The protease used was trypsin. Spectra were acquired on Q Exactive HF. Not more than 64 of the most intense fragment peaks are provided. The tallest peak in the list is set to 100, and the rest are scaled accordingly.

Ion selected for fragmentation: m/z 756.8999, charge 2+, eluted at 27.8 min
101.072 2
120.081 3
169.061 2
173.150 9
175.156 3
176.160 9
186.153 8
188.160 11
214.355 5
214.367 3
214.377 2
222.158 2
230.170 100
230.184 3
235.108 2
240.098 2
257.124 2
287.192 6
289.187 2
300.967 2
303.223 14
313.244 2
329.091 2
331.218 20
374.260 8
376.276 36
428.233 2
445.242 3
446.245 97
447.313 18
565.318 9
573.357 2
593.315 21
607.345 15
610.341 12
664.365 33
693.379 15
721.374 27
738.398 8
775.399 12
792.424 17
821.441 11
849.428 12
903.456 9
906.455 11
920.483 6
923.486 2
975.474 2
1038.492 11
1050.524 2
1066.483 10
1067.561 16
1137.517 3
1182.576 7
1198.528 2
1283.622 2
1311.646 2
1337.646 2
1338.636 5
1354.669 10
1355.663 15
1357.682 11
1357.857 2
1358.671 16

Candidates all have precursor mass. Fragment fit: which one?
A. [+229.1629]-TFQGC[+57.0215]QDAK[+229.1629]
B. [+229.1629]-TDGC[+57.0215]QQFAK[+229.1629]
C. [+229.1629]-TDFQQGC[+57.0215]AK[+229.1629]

C - [+229.1629]-TDFQQGC[+57.0215]AK[+229.1629].

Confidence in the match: secure, 99%
Assigned peaks: 376.276 y1, 447.313 y2, 607.345 y3, 664.365 y4, 792.424 y5, 920.483 y6, 1067.561 y7, 1182.576 y8, 331.218 b1, 446.245 b2, 593.315 b3, 721.374 b4, 849.428 b5, 906.455 b6, 1066.483 b7, 1137.517 b8, 775.399 y5-NH3, 903.456 y6-NH3, 1050.524 y7-NH3, 428.233 b2-H2O, 303.223 a1, 565.318 a3, 693.379 a4, 821.441 a5, 1038.492 a7, 257.124 internal-QQ, 101.072 Q immonium, 120.081 F immonium, 230.170 tag ion